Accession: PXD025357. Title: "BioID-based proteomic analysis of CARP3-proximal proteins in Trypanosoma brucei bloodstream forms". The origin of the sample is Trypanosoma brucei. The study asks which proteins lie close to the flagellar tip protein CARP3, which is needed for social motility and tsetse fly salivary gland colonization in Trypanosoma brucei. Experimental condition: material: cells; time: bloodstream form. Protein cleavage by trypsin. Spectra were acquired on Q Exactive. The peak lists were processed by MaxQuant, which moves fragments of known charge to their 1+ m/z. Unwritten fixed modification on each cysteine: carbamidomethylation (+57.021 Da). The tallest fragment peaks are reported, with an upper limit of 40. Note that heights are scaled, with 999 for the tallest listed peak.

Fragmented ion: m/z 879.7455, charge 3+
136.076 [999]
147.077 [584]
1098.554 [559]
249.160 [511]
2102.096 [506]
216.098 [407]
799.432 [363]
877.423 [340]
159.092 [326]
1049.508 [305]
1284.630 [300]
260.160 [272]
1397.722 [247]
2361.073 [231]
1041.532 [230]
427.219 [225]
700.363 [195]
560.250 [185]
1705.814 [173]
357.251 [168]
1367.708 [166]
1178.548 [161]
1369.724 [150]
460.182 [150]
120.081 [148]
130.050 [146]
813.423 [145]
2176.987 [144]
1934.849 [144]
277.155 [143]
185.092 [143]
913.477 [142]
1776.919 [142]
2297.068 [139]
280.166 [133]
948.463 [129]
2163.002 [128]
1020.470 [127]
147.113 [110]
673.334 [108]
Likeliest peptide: IYPSLESQGYSAYETAGFLHEM[Oxidation]K, 0.90
Modified residues: oxidation on M22 | Molecular formula: C119H173N27O39S | Error: +1.6 ppm | Explained intensity: 42% | Taxon: Trypanosoma brucei | Measured neutral mass: 2636.215 Da
Annotated peaks:
147.113 y1
560.250 y4
673.334 y5
877.423 y7
948.463 y8
1049.508 y9
1178.548 y10
1934.849 y17
2176.987 y19
2361.073 y21
277.155 b2
813.423 y7-CH4SO
2297.068 y21-CH4SO
249.160 a2
427.219 internal-PSLE
120.081 imm. F
136.076 imm. Y